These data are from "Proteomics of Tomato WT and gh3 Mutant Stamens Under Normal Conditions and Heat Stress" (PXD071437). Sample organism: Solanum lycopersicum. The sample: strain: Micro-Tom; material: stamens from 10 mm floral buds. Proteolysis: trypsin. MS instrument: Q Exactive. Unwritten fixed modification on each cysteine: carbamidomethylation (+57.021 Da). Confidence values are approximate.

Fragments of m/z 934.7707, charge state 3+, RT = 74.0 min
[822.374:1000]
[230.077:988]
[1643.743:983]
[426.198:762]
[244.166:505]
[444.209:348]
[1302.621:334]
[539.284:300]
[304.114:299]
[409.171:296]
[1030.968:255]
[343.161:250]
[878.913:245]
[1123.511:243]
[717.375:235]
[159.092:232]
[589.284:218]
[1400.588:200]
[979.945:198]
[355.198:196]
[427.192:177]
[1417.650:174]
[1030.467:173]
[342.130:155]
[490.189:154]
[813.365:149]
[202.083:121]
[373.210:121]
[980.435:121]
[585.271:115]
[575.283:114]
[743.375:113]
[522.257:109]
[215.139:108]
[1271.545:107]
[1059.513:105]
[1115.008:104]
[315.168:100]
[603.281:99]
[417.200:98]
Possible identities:
- DNLTLWTSDLPEDGGEENVKTDEPK	0.99
Mods: none
Calculated monoisotopic mass: 2801.2879 Da
Mass error: +0.8 ppm
Matched intensity: 84%
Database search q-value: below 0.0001
Precursor neutral mass: 2801.290 Da
Identified fragments: 244.17 y_2; 373.21 y_3; 589.28 y_5; 717.38 y_6; 1302.62 y_12; 1417.65 y_13; 1643.74 y_15; 822.37 y_15++; 878.91 y_16++; 979.95 y_18++; 1030.47 y_19++; 1123.51 y_20++; 230.08 b_2; 343.16 b_3; 444.21 b_4; 743.38 b_6; 355.20 y_3-H2O; 813.37 y_15-H2O++; 426.20 b_4-H2O; 539.28 b_5-H2O; 202.08 a_2; 315.17 a_3; 215.14 internal LT; 304.11 internal TSD; 342.13 internal PED; 417.20 internal TSDL; 159.09 Imm-W; 1030.97 y_19++ 13C